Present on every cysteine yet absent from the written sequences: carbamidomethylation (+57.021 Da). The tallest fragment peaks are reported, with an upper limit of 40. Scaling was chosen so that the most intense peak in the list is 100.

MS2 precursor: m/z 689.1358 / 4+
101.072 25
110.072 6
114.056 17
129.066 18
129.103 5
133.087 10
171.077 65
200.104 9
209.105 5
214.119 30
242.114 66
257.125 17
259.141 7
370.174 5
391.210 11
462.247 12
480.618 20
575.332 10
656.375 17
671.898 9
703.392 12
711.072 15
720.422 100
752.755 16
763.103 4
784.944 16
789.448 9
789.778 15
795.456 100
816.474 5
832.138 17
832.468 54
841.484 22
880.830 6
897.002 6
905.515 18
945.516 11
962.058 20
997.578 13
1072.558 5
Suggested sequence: [Acetyl]-AGAQPGVHALQLEPPTVVETLRRGSK - very high
Modified residues: acetylation on the N-terminus
Formula: C120H201N37O37
Theoretical neutral mass: 2752.4984 Da
Precursor error: +5.7 ppm
Protein match: 1-phosphatidylinositol 4,5-bisphosphate phosphodiesterase beta-3 (PLCB3, Q01970)
Protein's organism: Homo sapiens
Assignments: 101.072 -> immonium Q, 110.072 -> immonium H, 114.056 -> b1, 129.066 -> int. GA, 129.103 -> y1-18, 171.077 -> b2, 200.104 -> int. AQ, 209.105 -> int. HA, 214.119 -> a3, 242.114 -> b3, 257.125 -> int. GAQ, 370.174 -> b4, 391.210 -> int. PGVH, 462.247 -> int. PGVHA, 480.618 -> y13(3+), 575.332 -> int. PGVHAL, 671.898 -> y12(2+), 711.072 -> y19(3+), 720.422 -> y13(2+), 763.103 -> y21(3+), 784.944 -> y14(2+), 795.456 -> y22(3+), 841.484 -> y15(2+), 880.830 -> y25(3+), 897.002 -> y16-17(2+), 905.515 -> y16(2+), 962.058 -> y17(2+), 997.578 -> y18(2+), 1072.558 -> b11

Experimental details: Biological source: Homo sapiens. Sample details: material: colorectal tissue, microdissected cells (FFPE); clinical group: cancer. The proteins underwent trypsin digestion. Ion dissociation was performed by HCD.